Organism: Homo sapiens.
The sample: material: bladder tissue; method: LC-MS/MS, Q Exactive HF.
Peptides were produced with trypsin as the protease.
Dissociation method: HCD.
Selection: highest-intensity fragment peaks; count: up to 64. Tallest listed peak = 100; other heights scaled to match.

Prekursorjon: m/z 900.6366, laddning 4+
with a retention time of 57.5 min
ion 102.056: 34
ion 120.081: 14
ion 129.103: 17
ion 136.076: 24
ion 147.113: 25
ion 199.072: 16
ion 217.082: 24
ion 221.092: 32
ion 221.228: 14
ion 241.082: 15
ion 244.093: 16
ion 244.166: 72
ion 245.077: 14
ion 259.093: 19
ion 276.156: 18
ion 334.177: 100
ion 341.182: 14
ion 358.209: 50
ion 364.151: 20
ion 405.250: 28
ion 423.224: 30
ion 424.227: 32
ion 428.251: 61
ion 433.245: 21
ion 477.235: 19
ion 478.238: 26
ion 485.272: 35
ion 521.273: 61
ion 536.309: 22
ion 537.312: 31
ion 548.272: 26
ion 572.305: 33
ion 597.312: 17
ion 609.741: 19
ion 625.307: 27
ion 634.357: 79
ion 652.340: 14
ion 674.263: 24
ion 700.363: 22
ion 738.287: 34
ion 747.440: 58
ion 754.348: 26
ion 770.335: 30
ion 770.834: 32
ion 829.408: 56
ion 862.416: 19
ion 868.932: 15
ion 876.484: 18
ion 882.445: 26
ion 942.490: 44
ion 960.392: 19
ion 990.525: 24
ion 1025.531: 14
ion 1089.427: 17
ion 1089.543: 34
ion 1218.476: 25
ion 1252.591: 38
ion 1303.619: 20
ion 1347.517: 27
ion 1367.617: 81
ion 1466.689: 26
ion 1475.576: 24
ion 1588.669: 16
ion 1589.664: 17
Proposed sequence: TGEEREEEEEEQISESESEDEENEIIYNPK [fairly high]
Chemical formula: C146H223N37O69; Theoretical neutral mass: 3598.5078 Da; Share of listed intensity explained: 37%; Bonds covered: 14 of 29; Taxon: Homo sapiens
Peaks accounted for:
- 102.056: immonium E
- 129.103: y1-H2O
- 136.076: immonium Y
- 147.113: y1
- 244.166: y2
- 341.182: y3-NH3
- 358.209: y3
- 521.273: y4
- 609.741: b10(2+)
- 634.357: y5
- 674.263: b11(2+)
- 738.287: b12(2+)
- 747.440: y6
- 876.484: y7
- 960.392: b8
- 990.525: y8
- 1089.427: b9
- 1218.476: b10
- 1347.517: b11
- 1475.576: b12
- 1588.669: b13
- 1589.664: b13 isotope